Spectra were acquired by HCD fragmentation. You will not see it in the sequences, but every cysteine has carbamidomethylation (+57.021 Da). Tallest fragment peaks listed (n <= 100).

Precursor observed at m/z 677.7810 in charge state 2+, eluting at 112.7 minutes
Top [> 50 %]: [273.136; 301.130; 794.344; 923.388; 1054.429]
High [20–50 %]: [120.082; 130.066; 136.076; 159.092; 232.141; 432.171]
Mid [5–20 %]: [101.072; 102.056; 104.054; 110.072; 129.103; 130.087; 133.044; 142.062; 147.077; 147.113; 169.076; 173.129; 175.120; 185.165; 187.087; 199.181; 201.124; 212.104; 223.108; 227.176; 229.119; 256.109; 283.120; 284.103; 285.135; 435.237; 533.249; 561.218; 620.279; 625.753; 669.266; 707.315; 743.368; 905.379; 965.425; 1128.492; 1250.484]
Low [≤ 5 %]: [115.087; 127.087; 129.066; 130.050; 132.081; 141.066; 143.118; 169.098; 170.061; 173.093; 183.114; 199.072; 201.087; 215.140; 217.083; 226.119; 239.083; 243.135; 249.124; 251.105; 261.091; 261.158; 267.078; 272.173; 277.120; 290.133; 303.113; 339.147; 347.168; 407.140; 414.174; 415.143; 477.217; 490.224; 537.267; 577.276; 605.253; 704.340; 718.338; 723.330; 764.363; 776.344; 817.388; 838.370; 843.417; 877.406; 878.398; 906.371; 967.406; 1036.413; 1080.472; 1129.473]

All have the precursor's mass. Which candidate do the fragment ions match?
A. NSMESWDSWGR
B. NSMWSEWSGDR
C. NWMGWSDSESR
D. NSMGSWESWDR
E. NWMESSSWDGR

Final answer: E, NWMESSSWDGR. Series b and y, matched ions: 3 for A, 3 for B, 5 for C, 2 for D and 12 for E.

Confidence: confident
Assignments:
273.136 a(2)
1054.429 y(9)
923.388 y(8)
794.344 y(7)
301.130 b(2)
232.141 y(2)
159.092 imm(W)
432.171 b(3)
284.103 b(2)-NH3
707.315 y(6)
175.120 y(1)
620.279 y(5)
905.379 y(8)-H2O
104.054 imm(M)
283.120 b(2)-H2O
102.056 imm(E)
533.249 y(4)
561.218 b(4)
669.266 p-NH3++
347.168 y(3)
1036.413 y(9)-H2O
199.072 int ES-H2O
261.091 int ME
217.083 int ES
415.143 b(3)-NH3